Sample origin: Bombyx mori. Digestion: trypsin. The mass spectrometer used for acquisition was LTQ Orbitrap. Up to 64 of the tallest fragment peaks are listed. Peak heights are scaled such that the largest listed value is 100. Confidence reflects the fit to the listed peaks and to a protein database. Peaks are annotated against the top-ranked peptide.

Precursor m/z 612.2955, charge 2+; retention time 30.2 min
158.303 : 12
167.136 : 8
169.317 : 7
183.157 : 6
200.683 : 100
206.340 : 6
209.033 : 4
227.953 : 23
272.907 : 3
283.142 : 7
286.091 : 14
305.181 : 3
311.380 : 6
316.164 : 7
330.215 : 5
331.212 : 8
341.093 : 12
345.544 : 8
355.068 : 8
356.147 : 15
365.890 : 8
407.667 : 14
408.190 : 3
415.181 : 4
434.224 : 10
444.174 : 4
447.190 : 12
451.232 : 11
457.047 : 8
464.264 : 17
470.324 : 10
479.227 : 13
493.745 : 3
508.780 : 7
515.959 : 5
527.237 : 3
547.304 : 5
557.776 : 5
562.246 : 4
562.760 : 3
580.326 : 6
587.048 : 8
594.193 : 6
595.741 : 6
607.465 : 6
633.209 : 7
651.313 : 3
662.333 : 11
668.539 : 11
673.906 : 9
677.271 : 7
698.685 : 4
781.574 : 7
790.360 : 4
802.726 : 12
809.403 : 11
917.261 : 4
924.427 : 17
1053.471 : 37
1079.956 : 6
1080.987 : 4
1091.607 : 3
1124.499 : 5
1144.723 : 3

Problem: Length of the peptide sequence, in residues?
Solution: The peptide is 11 residues long.

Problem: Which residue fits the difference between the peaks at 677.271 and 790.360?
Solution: Peak-to-peak difference 113.089; matches leucine or isoleucine (L/I), residue mass 113.084.

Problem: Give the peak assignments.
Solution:
305.181 → y_3
434.224 → y_4
547.304 → y_5
662.333 → y_6
809.403 → y_7
924.427 → y_8
1053.471 → y_9
527.237 → y_9 2+
1124.499 → y_10
562.760 → y_10 2+
415.181 → b_4
562.246 → b_5
677.271 → b_6
790.360 → b_7

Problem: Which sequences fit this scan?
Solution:
* VAQ(+0.98)DFN(+0.98)IEASK (near certain)

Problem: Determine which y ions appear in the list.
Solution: y3, y4, y5, y6, y7, y8, y9 and y10.

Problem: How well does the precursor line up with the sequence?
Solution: The error is +3.8 ppm, given a calculated m/z of 612.2932.